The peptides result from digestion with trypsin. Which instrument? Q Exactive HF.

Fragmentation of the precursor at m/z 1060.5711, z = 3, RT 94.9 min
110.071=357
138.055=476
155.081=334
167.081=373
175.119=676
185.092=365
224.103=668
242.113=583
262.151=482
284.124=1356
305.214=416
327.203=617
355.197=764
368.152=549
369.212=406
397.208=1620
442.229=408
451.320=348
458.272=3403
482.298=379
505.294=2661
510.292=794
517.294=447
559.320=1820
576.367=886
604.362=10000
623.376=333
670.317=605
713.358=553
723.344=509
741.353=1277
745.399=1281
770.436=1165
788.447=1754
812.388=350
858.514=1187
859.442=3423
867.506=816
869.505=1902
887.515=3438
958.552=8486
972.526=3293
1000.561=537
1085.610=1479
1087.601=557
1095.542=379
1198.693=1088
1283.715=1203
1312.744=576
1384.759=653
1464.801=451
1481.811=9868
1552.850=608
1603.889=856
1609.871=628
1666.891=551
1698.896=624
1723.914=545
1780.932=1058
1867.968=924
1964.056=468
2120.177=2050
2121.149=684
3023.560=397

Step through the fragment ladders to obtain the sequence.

The precursor at m/z 1060.5711, charge 3+, has a neutral mass of 3178.691 Da.

y ladder (C-terminus first), start = water + proton (19.018):
y1 175.119: +156.101 = R
y2 262.151: +87.032 = S
y4 458.272: +196.121 = tentatively P + V, order unknown
y5 559.320: +101.048 = T
y6 745.399: +186.079 = W
y7 859.442: +114.043 = N
y8 972.526: +113.084 = L/I
y9 1085.610: +113.084 = L/I
y10 1198.693: +113.083 = L/I
y 1384.759: +186.066 = tentatively W, or A + D, or E + G, order unknown
y 1481.811: +97.052 = P
y 1552.850: +71.039 = A
y 1609.871: +57.021 = G
y 1666.891: +57.020 = G
y 1723.914: +57.023 = G
y 1780.932: +57.018 = G
y 1867.968: +87.036 = S
The gap from the last y ion to the whole peptide (MH+) is 1311.73, which corresponds to residues not identified by this step

b series from the N-terminal end, starting value H+ (1.007):
b2 505.294: +504.287 = tentatively A + E, after taking off the terminal +304.21, order unknown
b3 604.362: +99.068 = V
b5 788.447: +184.085 = tentatively P + S, order unknown
b6 887.515: +99.068 = V
b7 958.552: +71.037 = A
b 1312.744: +354.192 = residues not identified by this step
b 1698.896: +386.152 = residues not identified by this step

These singly charged ions give only part of the sequence: [504.287]V[184.085]VA[354.192]SGGGGAP[186.066]LLLNWT[196.121]SR. L stands for leucine or isoleucine, which have the same mass.

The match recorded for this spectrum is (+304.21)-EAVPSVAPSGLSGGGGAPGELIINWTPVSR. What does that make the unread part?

(+304.21)-EA accounts for the 504.287 gap (calc. 504.287).
PS accounts for the 184.085 gap (calc. 184.085).
PSGL accounts for the 354.192 gap (calc. 354.190).
GE accounts for the 186.066 gap (calc. 186.064).
PV accounts for the 196.121 gap (calc. 196.121).
Whole peptide: calculated 3178.695 Da, measured 3178.691.

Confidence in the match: 99%
Peak labels:
| m/z | ion |
|---|---|
| 155.08 | internal PG |
| 167.08 | internal PS-H2O |
| 175.12 | y1 |
| 185.09 | internal PS |
| 224.10 | internal PSG-H2O |
| 242.11 | internal PSG |
| 262.15 | y2 |
| 284.12 | internal PGE |
| 305.21 | tag ion |
| 355.20 | internal AVPS |
| 397.21 | internal PGEL |
| 442.23 | internal PSGLS |
| 458.27 | y4 |
| 505.29 | b2 |
| 510.29 | internal PGELI |
| 559.32 | y5 |
| 576.37 | a3 |
| 604.36 | b3 |
| 623.38 | internal PGELII |
| 745.40 | y6 |
| 770.44 | b5-H2O |
| 788.45 | b5 |
| 859.44 | y7 |
| 869.51 | b6-H2O |
| 887.52 | b6 |
| 958.55 | b7 |
| 972.53 | y8 |
| 1085.61 | y9 |
| 1198.69 | y10 |
| 1312.74 | b11 |
| 1384.76 | y12 |
| 1481.81 | y13 |
| 1552.85 | y14 |
| 1609.87 | y15 |
| 1666.89 | y16 |
| 1698.90 | b17 |
| 1723.91 | y17 |
| 1780.93 | y18 |
| 1867.97 | y19 |